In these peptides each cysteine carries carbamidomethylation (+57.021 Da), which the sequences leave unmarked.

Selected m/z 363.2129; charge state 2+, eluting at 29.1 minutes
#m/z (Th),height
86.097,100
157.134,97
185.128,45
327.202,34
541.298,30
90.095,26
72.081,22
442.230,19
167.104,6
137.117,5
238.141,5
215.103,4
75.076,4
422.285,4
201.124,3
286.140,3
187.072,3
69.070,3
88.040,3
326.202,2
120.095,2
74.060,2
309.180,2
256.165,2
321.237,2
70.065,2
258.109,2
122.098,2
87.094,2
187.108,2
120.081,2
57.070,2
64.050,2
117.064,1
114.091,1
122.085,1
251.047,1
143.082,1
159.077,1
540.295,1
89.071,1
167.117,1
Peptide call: AIVDAAR(+10) [very likely]
Formula: C24[13C]6H54N6[15N]4O10
Calculated monoisotopic mass: 724.4107 Da
Mass error: +0.7 ppm
Backbone bonds with an ion: 5 of 6
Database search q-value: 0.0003
From protein: Eukaryotic translation initiation factor 3 subunit A (EIF3A, Q14152)
Protein positions: 470-476
Species: Homo sapiens
Order not fixed by the main ion series: A1-I2
Ions assigned: 256.165 y2 | 327.202 y3 | 442.230 y4 | 185.128 b2 | 541.298 b6 | 167.117 b2-H2O | 157.134 a2 | 143.082 internal AA | 159.077 internal DA-CO | 187.072 internal DA | 187.108 internal VD-CO | 215.103 internal VD | 258.109 internal DAA | 286.140 internal VDA | 72.081 immonium V | 86.097 immonium L/I | 88.040 immonium D

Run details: Sample origin: Homo sapiens. Sample details: strain: HEK293; material: cells; extract: streptavidin pulldown; silac mix: light naive cells vs heavy SBP-tagged eIF4A1-expressing cells. Digest: trypsin. Acquisition was done on Q Exactive.